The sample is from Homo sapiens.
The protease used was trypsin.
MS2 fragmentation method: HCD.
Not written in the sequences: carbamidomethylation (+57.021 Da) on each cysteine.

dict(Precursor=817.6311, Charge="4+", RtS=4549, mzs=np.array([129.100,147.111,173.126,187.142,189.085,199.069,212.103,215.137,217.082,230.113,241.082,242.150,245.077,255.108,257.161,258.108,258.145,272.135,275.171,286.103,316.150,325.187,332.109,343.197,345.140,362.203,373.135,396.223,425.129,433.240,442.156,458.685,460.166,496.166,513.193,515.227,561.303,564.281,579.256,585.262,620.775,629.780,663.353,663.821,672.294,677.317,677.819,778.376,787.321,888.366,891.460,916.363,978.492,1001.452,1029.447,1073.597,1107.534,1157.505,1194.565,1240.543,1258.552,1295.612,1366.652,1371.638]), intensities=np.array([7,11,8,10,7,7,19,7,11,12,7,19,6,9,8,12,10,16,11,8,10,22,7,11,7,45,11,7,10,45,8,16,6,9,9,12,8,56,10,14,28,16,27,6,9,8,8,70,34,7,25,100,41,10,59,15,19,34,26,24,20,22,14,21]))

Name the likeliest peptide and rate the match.
DRPSESDELQTIQEDSAATSESLDVMASQK
Confidence: 99%

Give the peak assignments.
147.111: y1 +K, 275.171: y2 +Q, 362.203: y3 +S, 433.240: y4 +A, 564.281: y5 +M, 663.353: y6 +V, 778.376: y7 +D, 891.460: y8 +L, 978.492: y9 +S, 1107.534: y10 +E, 1194.565: y11 +S, 1295.612: y12 +T, 1366.652: y13 +A, 272.135: b2 +DR, 585.262: b5 +PSE, 672.294: b6 +S, 787.321: b7 +D, 916.363: b8 +E, 458.685: b8 2+, 1029.447: b9 +L, 515.227: b9 2+, 1157.505: b10 +Q, 579.256: b10 2+, 1258.552: b11 +T, 629.780: b11 2+, 1371.638: b12 +I, 257.161: y2-H2O, 258.145: y2-NH3, 255.108: b2-NH3, 1240.543: b11-H2O, 620.775: b11-H2O 2+, 677.317: b12-H2O 2+, 888.366: a8, 1001.452: a9, 187.142: int. TI-CO, 189.085: int. TS, 199.069: int. SE-H2O, 212.103: int. QT-H2O, 215.137: int. TI, 217.082: int. SE, 230.113: int. QT, 242.150: int. LQ, 245.077: int. DE, 258.108: int. QE, 316.150: int. SLD, 325.187: int. LQT-H2O, 332.109: int. ESD, 343.197: int. LQT, 345.140: int. DSAA, 373.135: int. QED, 460.166: int. QEDS, 677.819: b12-H2O 2+ 13C

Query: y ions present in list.
y1, y2, y3, y4, y5, y6, y7, y8, y9, y10, y11, y12 and y13.

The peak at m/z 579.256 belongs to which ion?
Ion: b10 2+. m/z: 579.256. Corresponds to the first 10 residues (DRPSESDELQ), charge 2+.